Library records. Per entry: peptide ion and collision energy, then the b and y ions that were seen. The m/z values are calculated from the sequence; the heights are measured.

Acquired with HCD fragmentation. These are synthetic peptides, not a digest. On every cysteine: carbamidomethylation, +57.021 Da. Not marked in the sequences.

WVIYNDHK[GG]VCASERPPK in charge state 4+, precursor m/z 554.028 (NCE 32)
[147.113,270] y1
[171.113,70] y3++
[244.166,60] y2
[249.163,330] y4++
[286.155,230] b2
[341.218,150] y3
[472.735,140] y8++
[474.914,90] y11+++
[497.319,70] y4
[513.256,70] y12+++
[522.269,360] y9++
[551.271,110] y13+++
[605.625,340] y14+++
[626.362,180] y5
[643.320,430] y15+++
[676.345,130] b5
[711.867,290] y11++
[713.394,440] y6
[769.381,250] y12++
[784.431,380] y7
[826.402,490] y13++
[907.934,1000] y14++
[944.462,420] y8
[1043.530,100] y9

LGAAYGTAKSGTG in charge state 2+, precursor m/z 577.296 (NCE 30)
[171.113,410] b2
[177.087,50] y2
[242.150,750] b3
[313.187,320] b4
[421.206,60] y9++
[449.235,160] y5
[456.725,20] y10++
[476.250,100] b5
[520.273,200] y6
[621.320,180] y7
[678.342,1000] y8
[705.357,10] b8
[841.405,750] y9
[912.442,260] y10
[920.484,20] b10
[977.505,20] b11
[983.479,50] y11
[1040.501,160] y12

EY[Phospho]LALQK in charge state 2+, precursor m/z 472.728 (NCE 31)
[147.113,690] y1
[275.171,600] y2
[373.080,260] b2
[388.255,790] y3
[459.293,1000] y4
[486.164,170] b3
[557.201,240] b4
[572.377,560] y5
[670.285,40] b5
[815.406,170] y6

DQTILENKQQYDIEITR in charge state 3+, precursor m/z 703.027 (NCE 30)
[175.119,140] y1
[244.093,90] b2
[276.167,130] y2
[316.192,20] y5++
[345.140,30] b3
[389.251,210] y3
[458.225,30] b4
[471.748,30] b8++
[518.293,420] y4
[535.777,140] b9++
[571.309,30] b5
[583.296,30] y9++
[599.807,60] b10++
[631.377,470] y5
[704.365,30] y11++
[746.404,750] y6
[795.394,20] b13++
[825.428,20] y13++
[859.915,30] b14++
[909.468,1000] y7
[942.489,140] b8
[1037.526,350] y8
[1070.548,90] b9
[1165.585,50] y9
[1198.606,60] b10

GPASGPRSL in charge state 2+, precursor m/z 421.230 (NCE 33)
[155.081,1000] b2
[219.134,10] y2
[226.119,210] b3
[236.648,10] y4++
[313.151,50] b4
[355.683,20] b8++
[375.235,10] y3
[392.719,160] y8++
[472.288,220] y4
[529.309,460] y5
[616.341,940] y6
[687.378,910] y7

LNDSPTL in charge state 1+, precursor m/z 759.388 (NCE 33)
[228.134,160] b2
[233.150,180] y2
[330.202,1000] y3
[343.161,170] b3
[417.234,110] y4
[430.193,120] b4
[527.246,30] b5
[628.294,40] b6

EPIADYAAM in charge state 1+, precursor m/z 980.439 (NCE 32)
[150.058,231] y1
[221.095,461] y2
[227.103,461] b2
[292.133,154] y3
[340.187,385] b3
[411.224,769] b4
[455.196,77] y4
[526.251,846] b5
[689.314,1000] b6
[760.351,846] b7
[831.388,231] b8

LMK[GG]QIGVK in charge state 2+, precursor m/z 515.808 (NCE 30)
[147.113,270] y1
[245.132,140] b2
[246.181,50] y2
[303.203,280] y3
[393.745,130] y6++
[416.287,160] y4
[459.265,570] y7++
[544.345,210] y5
[615.328,60] b4
[728.412,50] b5
[785.434,30] b6
[786.483,1000] y6
[884.502,50] b7
[917.524,420] y7

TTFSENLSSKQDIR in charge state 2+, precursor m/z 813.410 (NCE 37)
[175.119,130] y1
[203.103,170] b2
[288.203,1000] y2
[350.171,20] b3
[403.230,60] y3
[417.227,10] y7++
[437.203,20] b4
[530.791,10] y9++
[531.289,80] y4
[566.246,10] b5
[638.828,30] y11++
[659.383,70] y5
[712.362,30] y12++
[746.416,160] y6
[833.448,450] y7
[946.532,180] y8
[1060.575,220] y9
[1189.617,110] y10
[1276.649,210] y11
[1423.718,100] y12

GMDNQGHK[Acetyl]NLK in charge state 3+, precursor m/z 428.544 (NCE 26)
[147.113,60] y1
[189.069,70] b2
[260.197,20] y2
[341.206,10] y5++
[369.716,30] y6++
[374.240,30] y3
[433.746,50] y7++
[490.767,160] y8++
[544.345,70] y4
[548.281,1000] y9++
[613.801,30] y10++
[681.404,40] y5
[738.426,130] y6
[866.484,20] y7

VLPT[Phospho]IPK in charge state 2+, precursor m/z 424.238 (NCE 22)
[147.113,10] y1
[213.160,740] b2
[244.166,50] y2
[318.162,580] y5++
[357.250,20] y3
[374.704,70] y6++
[635.316,1000] y5
[748.400,50] y6